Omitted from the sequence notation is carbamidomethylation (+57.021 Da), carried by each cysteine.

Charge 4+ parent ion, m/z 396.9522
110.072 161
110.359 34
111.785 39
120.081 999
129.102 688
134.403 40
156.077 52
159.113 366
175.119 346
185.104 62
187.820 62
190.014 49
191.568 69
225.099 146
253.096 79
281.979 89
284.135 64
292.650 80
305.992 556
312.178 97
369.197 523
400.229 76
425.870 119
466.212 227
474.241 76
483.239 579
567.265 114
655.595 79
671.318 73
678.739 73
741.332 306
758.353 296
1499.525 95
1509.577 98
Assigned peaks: {"imm. H": 110.072, "imm. F": 120.081, "y1": 175.119, "y3^2": 185.104, "int(HS)": 225.099, "y5-17^2": 284.135, "y5^2": 292.650, "y2": 312.178, "y3": 369.197, "y4-17": 466.212, "y4": 483.239, "y5-17": 567.265, "y6": 671.318, "y7-17": 741.332, "y7": 758.353}
Best hit: FKLDHSVSSTNGHR (very strong)
Mods: none
Elemental formula: C67H105N23O22
Order not fixed by the main ion series: F1-V7

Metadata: Source organism: Homo sapiens. Digestion protease: trypsin. The fragments were produced by HCD.